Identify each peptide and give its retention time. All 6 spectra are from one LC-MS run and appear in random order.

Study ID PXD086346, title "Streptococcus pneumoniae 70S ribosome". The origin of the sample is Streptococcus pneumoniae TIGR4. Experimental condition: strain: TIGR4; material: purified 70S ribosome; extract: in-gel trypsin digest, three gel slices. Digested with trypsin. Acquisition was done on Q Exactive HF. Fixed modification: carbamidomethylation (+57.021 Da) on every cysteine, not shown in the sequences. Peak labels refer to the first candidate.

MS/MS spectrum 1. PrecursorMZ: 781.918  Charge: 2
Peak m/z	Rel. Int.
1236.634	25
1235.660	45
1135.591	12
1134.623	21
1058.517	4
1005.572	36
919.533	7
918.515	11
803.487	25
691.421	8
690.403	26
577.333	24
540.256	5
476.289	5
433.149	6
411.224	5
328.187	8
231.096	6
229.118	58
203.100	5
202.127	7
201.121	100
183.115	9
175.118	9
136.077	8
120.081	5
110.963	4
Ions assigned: 175.118 -> y1 +R; 476.289 -> y4 +TLS; 577.333 -> y5 +T; 690.403 -> y6 +L; 803.487 -> y7 +I; 918.515 -> y8 +D; 1005.572 -> y9 +S; 1235.660 -> y11 +TE; 229.118 -> b2 +DL; 328.187 -> b3 +V; 411.224 -> b4-H2O; 540.256 -> b5-H2O; 201.121 -> a2; 231.096 -> TE internal
Sequences that fit: {"DLVTESDILTTLSR": 0.99}
Elution time: 80.5 minutes

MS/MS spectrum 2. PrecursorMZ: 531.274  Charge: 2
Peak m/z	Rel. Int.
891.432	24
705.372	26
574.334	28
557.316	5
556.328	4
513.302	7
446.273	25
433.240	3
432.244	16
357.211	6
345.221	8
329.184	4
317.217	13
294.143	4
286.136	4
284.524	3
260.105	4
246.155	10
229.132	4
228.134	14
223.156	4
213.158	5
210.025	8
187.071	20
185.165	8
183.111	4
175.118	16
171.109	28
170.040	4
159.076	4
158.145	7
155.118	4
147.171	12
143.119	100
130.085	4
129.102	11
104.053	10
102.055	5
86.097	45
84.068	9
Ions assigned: 175.118 -> y1 +R; 246.155 -> y2 +A; 345.221 -> y3 +V; 446.273 -> y4 +T; 574.334 -> y5 +Q; 705.372 -> y6 +M; 891.432 -> y8 +GE; 171.109 -> b2 +GL; 228.134 -> b3 +G; 229.132 -> y2-NH3; 556.328 -> y5-H2O; 143.119 -> a2; 159.076 -> GE-CO internal; 187.071 -> GE internal; 260.105 -> MQ internal; 86.097 -> immonium L/I; 102.055 -> immonium E; 104.053 -> immonium M
Sequences that fit: {"GLGEMQTVAR": 0.99}
Elution time: 44.6 minutes

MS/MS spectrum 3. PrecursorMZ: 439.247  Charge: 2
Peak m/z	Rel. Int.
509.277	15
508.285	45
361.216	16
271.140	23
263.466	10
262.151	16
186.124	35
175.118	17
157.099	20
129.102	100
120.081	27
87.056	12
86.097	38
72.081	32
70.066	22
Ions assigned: 175.118 -> y1 +R; 262.151 -> y2 +S; 361.216 -> y3 +V; 508.285 -> y4 +F; 157.099 -> b2 +GV; 271.140 -> b3 +N; 129.102 -> a2; 72.081 -> immonium V; 87.056 -> immonium N; 120.081 -> immonium F
Sequences that fit: {"GVNVFVSR": 0.99}
Elution time: 49.1 minutes

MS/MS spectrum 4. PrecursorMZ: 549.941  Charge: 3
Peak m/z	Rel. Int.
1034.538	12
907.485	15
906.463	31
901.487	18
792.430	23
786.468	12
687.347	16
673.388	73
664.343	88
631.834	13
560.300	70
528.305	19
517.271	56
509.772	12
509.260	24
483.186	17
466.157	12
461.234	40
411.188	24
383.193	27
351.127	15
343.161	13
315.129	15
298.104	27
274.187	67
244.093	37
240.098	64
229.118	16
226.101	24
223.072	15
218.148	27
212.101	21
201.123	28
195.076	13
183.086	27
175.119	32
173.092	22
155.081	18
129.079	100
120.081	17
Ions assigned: 175.119 -> y1 +R; 274.187 -> y2 +V; 517.271 -> y4 +NE; 664.343 -> y5 +F; 792.430 -> y6 +K; 906.463 -> y7 +N; 1034.538 -> y8 +Q; 631.834 -> y10 2+ +DL; 509.260 -> y8-NH3 2+; 687.347 -> y11-NH3 2+; 240.098 -> b2-H2O; 483.186 -> b4-H2O; 343.161 -> NEV internal; 120.081 -> immonium F
Sequences that fit: {"EQQDLQNKFNEVR": 0.99}
Elution time: 47.6 minutes

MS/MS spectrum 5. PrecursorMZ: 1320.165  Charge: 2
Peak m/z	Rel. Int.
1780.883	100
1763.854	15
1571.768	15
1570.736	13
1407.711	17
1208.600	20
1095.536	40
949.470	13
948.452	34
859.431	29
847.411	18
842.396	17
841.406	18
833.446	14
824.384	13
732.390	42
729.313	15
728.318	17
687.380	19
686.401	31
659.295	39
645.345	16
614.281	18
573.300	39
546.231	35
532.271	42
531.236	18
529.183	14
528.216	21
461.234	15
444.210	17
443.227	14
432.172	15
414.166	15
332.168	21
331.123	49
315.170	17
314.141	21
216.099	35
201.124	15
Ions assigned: 461.234 -> y4; 532.271 -> y5 +A; 645.345 -> y6 +I; 732.390 -> y7 +S; 847.411 -> y8 +D; 948.452 -> y9 +T; 1095.536 -> y10 +F; 1208.600 -> y11 +I; 1407.711 -> y13 +AQ; 1780.883 -> y16 +PIY; 201.124 -> b2 +TV; 531.236 -> b5 +SQD; 859.431 -> b8 +TNI; 315.170 -> y3-NH3; 443.227 -> y4-H2O; 444.210 -> y4-NH3; 1763.854 -> y16-NH3; 614.281 -> b6-H2O; 728.318 -> b7-H2O; 729.313 -> b7-NH3; 841.406 -> b8-H2O; 842.396 -> b8-NH3; 216.099 -> SQ internal; 331.123 -> SQD internal; 432.172 -> SQDT internal; 573.300 -> PIYAQ internal
Sequences that fit: {"TVSQDTNIPIYAQIFTDSIAEQGK": 0.99}
Elution time: 87.8 minutes

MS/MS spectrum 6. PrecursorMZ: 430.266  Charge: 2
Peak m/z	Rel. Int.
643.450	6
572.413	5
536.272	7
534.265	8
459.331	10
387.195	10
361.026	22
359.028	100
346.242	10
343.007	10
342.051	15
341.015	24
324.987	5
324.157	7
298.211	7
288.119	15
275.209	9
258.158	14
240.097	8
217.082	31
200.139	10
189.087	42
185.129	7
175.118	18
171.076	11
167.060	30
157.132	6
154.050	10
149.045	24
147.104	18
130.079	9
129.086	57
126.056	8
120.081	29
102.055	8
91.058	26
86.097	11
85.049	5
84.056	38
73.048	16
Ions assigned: 275.209 -> y2 +KK; 346.242 -> y3 +A; 459.331 -> y4 +I; 572.413 -> y5 +I; 643.450 -> y6 +A; 217.082 -> b2 +SE; 288.119 -> b3 +A; 189.087 -> a2; 86.097 -> immonium L/I; 102.055 -> immonium E
Sequences that fit: {"SEAIIAKK": 0.99}
Elution time: 23.6 minutes